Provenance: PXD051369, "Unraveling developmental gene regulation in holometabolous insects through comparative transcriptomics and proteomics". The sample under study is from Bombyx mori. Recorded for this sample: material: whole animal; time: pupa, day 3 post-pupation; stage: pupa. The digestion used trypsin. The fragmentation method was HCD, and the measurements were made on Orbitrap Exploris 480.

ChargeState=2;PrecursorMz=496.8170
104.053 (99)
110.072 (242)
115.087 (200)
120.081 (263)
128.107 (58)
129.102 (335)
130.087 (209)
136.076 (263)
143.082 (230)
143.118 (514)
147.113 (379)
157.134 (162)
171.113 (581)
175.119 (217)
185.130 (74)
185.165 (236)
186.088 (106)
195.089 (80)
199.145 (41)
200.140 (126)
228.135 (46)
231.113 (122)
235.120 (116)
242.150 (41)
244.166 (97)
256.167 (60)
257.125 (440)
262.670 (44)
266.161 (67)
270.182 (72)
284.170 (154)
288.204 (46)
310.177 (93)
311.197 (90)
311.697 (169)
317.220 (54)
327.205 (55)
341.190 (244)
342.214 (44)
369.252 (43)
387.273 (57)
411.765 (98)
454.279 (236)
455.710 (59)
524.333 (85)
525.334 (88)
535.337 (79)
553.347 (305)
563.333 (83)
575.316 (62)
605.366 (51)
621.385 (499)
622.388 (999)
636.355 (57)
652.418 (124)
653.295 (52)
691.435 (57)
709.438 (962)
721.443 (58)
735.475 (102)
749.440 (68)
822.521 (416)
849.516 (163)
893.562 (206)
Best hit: VAIGVVIGHK (secure)
Modifications: none | Molecular formula: C46H81N13O11 | Error: +1.6 ppm | Matched intensity: 49%
Identified fragments: y7 709.438; b2 171.113; a2 143.118; y8 822.521; y1 147.113; y1-H2O 129.102; y5 553.347; y3 341.190; imm. H 110.072; y4 454.279; y1-NH3 130.087; y9 893.562; internal AI-CO 157.134; y2 284.170; y6 652.418; y8(2+) 411.765; internal GH 195.089; internal AI 185.130; internal IGV 270.182; y2-H2O 266.161; internal GVV 256.167; internal IGVV 369.252; internal AIG 242.150; internal VV 199.145